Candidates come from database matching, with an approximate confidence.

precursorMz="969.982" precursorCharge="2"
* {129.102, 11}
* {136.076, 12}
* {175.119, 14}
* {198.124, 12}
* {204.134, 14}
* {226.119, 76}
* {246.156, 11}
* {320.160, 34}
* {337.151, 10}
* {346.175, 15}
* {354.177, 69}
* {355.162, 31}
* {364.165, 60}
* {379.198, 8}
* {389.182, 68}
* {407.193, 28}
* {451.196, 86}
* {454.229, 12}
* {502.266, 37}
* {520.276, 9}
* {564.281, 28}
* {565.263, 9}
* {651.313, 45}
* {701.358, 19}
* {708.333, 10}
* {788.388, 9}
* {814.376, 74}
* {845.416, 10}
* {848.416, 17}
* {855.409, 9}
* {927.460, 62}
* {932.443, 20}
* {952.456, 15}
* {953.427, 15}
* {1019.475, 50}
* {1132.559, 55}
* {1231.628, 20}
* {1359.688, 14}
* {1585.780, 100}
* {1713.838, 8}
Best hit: PQQPEQVLSSGSPAASEAR
Chance of being right: 99%
Modified residues: none | Chemical formula: C80H131N25O31 | Calculated mass: 1937.9443 Da | Share of listed intensity explained: 47% | Source protein: Pro-interleukin-16 (IL16, Q14005) | Position in protein: 897-915
Peak annotations: {"y16": 1585.780, "b2": 226.119, "b3": 354.177, "y12": 1132.559, "y11": 1019.475, "internal-QPE": 355.162, "y10": 932.443, "y13": 1231.628, "y7": 701.358, "y17-H2O++": 848.416, "y14": 1359.688, "y1": 175.119, "a2": 198.124, "internal-PEQV": 454.229, "y2": 246.156, "b3-NH3": 337.151, "y9": 845.416, "b6": 708.333, "y8": 788.388, "y17": 1713.838}

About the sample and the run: The analysed material came from Homo sapiens. Sample details: clinical group: histologically normal; time: adult; material: CD4+ T cells; extract: basic reversed-phase peptide fractionation; method: basic reversed-phase fractionation, LTQ Orbitrap Elite; fraction: 08. The fragments were produced by HCD.